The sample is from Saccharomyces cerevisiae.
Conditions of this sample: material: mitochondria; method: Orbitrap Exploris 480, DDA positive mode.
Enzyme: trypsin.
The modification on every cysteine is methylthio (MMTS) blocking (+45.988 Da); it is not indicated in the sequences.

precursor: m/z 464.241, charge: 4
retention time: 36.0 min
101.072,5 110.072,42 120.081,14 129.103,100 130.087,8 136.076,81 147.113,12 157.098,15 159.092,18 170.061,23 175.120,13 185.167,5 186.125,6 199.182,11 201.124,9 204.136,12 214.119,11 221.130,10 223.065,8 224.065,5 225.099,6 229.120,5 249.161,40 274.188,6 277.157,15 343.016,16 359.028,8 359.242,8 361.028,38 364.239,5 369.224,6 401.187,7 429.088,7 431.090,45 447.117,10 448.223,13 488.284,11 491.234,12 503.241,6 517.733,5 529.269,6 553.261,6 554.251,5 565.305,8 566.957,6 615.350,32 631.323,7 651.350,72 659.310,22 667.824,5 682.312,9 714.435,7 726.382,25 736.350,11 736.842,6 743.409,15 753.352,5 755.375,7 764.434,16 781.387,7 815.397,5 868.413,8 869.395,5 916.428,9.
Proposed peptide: GVLLHESIHSVEDAYGK
ID confidence: 99%
Alternative assignments: none
Formula: C82H128N22O27; Explained intensity: 47%; Backbone bonds with an ion: 10 of 16; Taxon: Saccharomyces cerevisiae; Residues the ladder does not order: G1-V2, E6-I8, D13-Y15
Peak assignments: 129.103 (a2), 136.076 (immonium Y), 651.350 (b12++), 110.072 (immonium H), 659.310 (y12-NH3++), 157.098 (b2), 147.113 (y1), 204.136 (y2), 491.234 (y13+++), 736.350 (y13++), 201.124 (int SI), 682.312 (y6), 130.087 (y1-NH3), 868.413 (y8), 781.387 (y7), 225.099 (int HS), 186.125 (y2-H2O), 503.241 (y9++), 553.261 (y5), 364.239 (int LLH), 229.120 (int VE), 667.824 (y12++)